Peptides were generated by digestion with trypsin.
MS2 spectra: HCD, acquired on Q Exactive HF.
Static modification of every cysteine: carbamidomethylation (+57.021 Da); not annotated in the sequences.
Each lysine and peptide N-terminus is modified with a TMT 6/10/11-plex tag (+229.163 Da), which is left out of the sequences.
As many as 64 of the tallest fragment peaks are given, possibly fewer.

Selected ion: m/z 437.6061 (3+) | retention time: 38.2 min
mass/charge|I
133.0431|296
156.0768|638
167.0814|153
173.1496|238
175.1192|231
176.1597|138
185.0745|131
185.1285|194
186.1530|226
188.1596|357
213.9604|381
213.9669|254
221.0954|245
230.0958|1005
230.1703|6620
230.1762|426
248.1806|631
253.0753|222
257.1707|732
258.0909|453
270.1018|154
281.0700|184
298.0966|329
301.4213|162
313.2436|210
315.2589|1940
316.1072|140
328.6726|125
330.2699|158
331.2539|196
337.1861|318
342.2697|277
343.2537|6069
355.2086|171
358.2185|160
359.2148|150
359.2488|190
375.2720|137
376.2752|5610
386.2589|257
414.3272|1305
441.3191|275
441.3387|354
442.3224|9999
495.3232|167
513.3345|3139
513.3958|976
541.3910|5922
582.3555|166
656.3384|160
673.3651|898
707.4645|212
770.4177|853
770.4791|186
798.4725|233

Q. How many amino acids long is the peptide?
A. Residue count: 7.

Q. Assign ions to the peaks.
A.
376.2752: y1 +K
513.3345: y2 +H
257.1707: y2²⁺
673.3651: y3 +C
337.1861: y3²⁺
770.4177: y4 +P
343.2537: b1 +L
442.3224: b2 +V
541.3910: b3 +V
798.4725: b5 +PC
359.2488: y1-NH3
495.3232: y2-H2O
656.3384: y3-NH3
328.6726: y3-NH3²⁺
315.2589: a1
414.3272: a2
513.3958: a3
770.4791: a5
230.0958: internal PC-CO
258.0909: internal PC
270.1018: internal CH-CO
298.0966: internal CH
133.0431: immonium C(cam)
230.1703: tag ion

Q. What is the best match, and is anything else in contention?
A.
- LVVPCHK, 99%

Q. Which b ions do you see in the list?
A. b1, b2, b3 and b5.